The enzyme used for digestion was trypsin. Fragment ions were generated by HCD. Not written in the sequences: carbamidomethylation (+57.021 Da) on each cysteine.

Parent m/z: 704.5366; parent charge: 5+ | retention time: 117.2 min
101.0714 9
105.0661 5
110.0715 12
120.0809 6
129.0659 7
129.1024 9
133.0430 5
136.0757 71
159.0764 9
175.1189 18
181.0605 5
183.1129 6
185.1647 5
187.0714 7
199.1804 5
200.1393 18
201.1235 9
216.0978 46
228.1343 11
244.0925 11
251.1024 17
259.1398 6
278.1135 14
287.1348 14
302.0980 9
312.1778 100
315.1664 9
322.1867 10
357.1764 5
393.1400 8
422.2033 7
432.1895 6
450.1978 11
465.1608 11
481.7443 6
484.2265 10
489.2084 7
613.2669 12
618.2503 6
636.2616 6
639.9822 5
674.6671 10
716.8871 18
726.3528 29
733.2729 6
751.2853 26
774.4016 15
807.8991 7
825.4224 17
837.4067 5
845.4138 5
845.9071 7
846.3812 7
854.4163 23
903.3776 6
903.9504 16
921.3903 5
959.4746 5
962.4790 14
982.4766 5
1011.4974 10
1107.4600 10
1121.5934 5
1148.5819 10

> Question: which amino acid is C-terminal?
R (arginine).

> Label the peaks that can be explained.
{"immonium Q": 101.0714, "immonium H": 110.0715, "int. GA": 129.0659, "immonium C(cam)": 133.0430, "immonium Y": 136.0757, "b2": 159.0764, "y1": 175.1189, "int. LS-H2O": 183.1129, "int. GE": 187.0714, "int. NL-CO": 200.1393, "int. LS": 201.1235, "b3": 216.0978, "int. NL": 228.1343, "int. GAD": 244.0925, "a4": 259.1398, "int. YN": 278.1135, "b4": 287.1348, "int. GED": 302.0980, "y2": 312.1778, "int. NLS": 315.1664, "int. DLGA": 357.1764, "int. DYN": 393.1400, "a5": 422.2033, "b5-H2O": 432.1895, "b5": 450.1978, "int. YGED": 465.1608, "y8++": 481.7443, "y4": 484.2265, "b6-H2O": 489.2084, "y5": 613.2669, "b7-H2O": 618.2503, "b7": 636.2616, "y18+++": 674.6671, "y13++": 716.8871, "y6": 726.3528, "b8-H2O": 733.2729, "b8": 751.2853, "y14++": 774.4016, "y7": 825.4224, "y15-H2O++": 845.4138, "y15-NH3++": 845.9071, "y15++": 854.4163, "b10-H2O": 903.3776, "y16++": 903.9504, "b10": 921.3903, "y17-NH3++": 959.4746, "y8": 962.4790, "y18++": 1011.4974, "b12": 1107.4600, "y10": 1148.5819}

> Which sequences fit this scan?
TGGAYGEDLGADYNLSQVCDGKVSVHVIEGDHR
Probability correct: 0.99

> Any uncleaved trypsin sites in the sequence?
Missed cleavage count: 1; located after K22.

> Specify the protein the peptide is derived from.
Fatty acid synthase (FASN, P49327), residues 2450 to 2482.